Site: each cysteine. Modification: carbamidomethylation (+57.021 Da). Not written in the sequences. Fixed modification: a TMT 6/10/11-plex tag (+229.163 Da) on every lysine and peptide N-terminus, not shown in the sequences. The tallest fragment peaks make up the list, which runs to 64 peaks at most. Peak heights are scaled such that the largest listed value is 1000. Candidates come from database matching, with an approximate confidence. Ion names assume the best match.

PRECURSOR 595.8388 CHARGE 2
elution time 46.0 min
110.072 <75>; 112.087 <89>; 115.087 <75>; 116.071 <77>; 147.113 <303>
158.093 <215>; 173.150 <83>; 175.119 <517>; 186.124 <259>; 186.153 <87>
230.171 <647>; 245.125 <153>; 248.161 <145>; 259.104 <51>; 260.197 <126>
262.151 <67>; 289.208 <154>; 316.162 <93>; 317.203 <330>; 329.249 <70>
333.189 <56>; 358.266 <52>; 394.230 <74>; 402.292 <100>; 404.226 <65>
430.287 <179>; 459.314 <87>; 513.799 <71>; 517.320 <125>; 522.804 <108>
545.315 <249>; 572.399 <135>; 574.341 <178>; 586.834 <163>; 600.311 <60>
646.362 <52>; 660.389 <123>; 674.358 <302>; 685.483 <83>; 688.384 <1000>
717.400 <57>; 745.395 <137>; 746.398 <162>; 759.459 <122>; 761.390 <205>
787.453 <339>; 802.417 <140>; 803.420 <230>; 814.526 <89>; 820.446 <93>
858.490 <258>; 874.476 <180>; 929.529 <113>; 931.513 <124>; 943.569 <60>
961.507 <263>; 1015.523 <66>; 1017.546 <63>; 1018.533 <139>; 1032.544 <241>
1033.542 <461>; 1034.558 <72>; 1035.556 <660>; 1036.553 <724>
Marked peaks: y1 175.119, y2 262.151, y3 333.189, y4 404.226, y7 674.358, y8 761.390, y9 874.476, b1 317.203, b2 430.287, b3 517.320, b4 574.341, b5 688.384, b6 787.453, b7 858.490, b8 929.529, y1-NH3 158.093, y2-NH3 245.125, y3-NH3 316.162, y6-NH3 600.311, a1 289.208, a2 402.292, a5 660.389, a6 759.459, prec-H2O++ 586.834, int. SGN 259.104, R-NH3 immonium 112.087, cleaved tag 230.171
Sequences that fit:
1. SLSGNVAASR - 0.99
Mods: only the fixed ones; Formula: C46[13C]4H88N15[15N]O17; Monoisotopic mass: 1189.6618 Da; Mass error: +1.1 ppm; Explained intensity: 50%; Cleavages seen: 9 of 9; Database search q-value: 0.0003; Source protein: Viking, isoform A (vkg, Q9VMV5); Location: 1542-1551; Observed mass: 1189.663 Da; Cleavage: one end was not made by the enzyme; Residues the ladder does not order: none

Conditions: Organism: Drosophila melanogaster. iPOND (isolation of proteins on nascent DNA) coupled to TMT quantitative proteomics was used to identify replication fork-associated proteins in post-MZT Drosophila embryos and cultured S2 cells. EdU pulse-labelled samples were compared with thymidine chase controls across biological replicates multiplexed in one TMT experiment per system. Experimental condition: extract: iPOND streptavidin pull-down of EdU-labelled nascent chromatin; multiplexed conditions: EdU pulse and thymidine chase replicates. Protease: trypsin. MS2 fragmentation method: HCD.